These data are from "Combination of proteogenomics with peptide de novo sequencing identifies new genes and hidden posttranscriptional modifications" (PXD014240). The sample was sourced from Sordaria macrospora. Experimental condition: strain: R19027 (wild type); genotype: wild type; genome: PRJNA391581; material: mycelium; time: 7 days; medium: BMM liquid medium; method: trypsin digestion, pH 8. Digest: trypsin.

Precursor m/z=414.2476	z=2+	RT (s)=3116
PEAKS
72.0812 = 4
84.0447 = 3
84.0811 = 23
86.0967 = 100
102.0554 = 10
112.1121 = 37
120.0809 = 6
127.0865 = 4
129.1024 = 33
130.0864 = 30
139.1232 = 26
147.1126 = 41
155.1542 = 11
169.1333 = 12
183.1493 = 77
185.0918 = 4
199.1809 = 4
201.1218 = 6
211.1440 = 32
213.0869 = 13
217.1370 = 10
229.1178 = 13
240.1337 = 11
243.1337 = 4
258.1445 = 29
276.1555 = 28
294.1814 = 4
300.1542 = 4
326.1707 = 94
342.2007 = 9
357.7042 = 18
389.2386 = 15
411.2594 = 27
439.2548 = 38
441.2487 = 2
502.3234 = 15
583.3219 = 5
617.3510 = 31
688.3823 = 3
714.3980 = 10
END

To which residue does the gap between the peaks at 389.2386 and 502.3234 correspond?
gap=113.0848; residue=leucine or isoleucine (L/I); residue mass=113.0841

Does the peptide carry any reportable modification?
No, there is none to report.

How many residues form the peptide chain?
Peptide length = 7 residues.

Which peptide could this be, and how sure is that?
LDPLIEK
P(correct): 99%

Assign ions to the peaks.
86.0967 -> immonium L/I, 326.1707 -> b3, 183.1493 -> PL-28 internal, 147.1126 -> y1, 439.2548 -> b4, 129.1024 -> y1-18, 211.1440 -> PL internal, 130.0864 -> y1-17, 258.1445 -> y2-18, 276.1555 -> y2, 411.2594 -> a4, 84.0811 -> immonium K-17, 357.7042 -> y6^2+, 502.3234 -> y4, 389.2386 -> y3, 229.1178 -> b2, 213.0869 -> DP internal, 714.3980 -> y6, 102.0554 -> immonium E, 201.1218 -> a2, 243.1337 -> IE internal, 185.0918 -> DP-28 internal, 84.0447 -> immonium E-18

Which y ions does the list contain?
y1, y2, y3, y4 and y6.